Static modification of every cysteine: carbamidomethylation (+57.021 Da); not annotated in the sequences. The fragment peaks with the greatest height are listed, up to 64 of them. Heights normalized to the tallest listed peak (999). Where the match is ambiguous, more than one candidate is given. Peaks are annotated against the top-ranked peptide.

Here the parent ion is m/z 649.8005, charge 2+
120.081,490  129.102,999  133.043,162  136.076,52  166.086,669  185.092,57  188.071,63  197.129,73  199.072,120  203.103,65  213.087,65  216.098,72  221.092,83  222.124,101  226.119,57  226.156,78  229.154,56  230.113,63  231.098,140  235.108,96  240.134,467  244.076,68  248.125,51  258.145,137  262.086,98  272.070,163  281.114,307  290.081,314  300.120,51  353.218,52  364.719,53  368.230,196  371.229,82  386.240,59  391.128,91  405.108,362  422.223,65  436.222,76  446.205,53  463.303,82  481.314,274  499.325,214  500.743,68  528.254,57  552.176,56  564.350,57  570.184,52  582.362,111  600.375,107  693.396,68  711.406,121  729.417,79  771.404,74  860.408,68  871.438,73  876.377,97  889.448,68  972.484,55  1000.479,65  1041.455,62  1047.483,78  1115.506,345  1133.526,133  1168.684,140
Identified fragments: [(166.09, "y1"), (281.11, "y2"), (570.18, "y4"), (1041.46, "y8"), (258.15, "b2"), (386.24, "b3"), (499.33, "b4"), (600.38, "b5"), (729.42, "b6"), (889.45, "b7"), (1133.53, "b9"), (552.18, "y4-18"), (240.13, "b2-18"), (368.23, "b3-18"), (481.31, "b4-18"), (582.36, "b5-18"), (711.41, "b6-18"), (871.44, "b7-18"), (436.22, "b7-18^2+"), (1000.48, "b8-18"), (500.74, "b8-18^2+"), (1115.51, "b9-18"), (203.10, "int. TE-28"), (213.09, "int. TE-18"), (231.10, "int. TE"), (262.09, "int. EC-28"), (272.07, "int. EC-18"), (290.08, "int. EC"), (391.13, "int. TEC"), (405.11, "int. CED"), (120.08, "F immonium"), (133.04, "C(cam) immonium")]
Top hit: EKKITECEDF [0.99]
Modified residues: only the fixed ones | Monoisotopic mass: 1297.5860 Da | Error: +0.3 ppm | Matched intensity: 64% | Bonds covered: 8 of 9 | Source protein: Sas10 C-terminal domain-containing protein (CELE_T01B7.5, Q22046) | Observed mass: 1297.586 Da | Residues whose order the peaks leave open: E1-K2

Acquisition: Sample origin: Caenorhabditis elegans. Sample conditions: strain: syp-4::ha(ie29); gfp::cosa-1(meIs8); genotype: HA-tagged SYP-4, GFP-tagged COSA-1; material: meiotic nuclei from germline; time: young adult (48 hours after L1); medium: peptone-enriched nematode growth medium with E. coli OP50; treatment: bait: anti-HA antibody (SYP-4::HA); extract: anti-HA immunoprecipitation, in-gel digestion. Proteins were digested with chymotrypsin.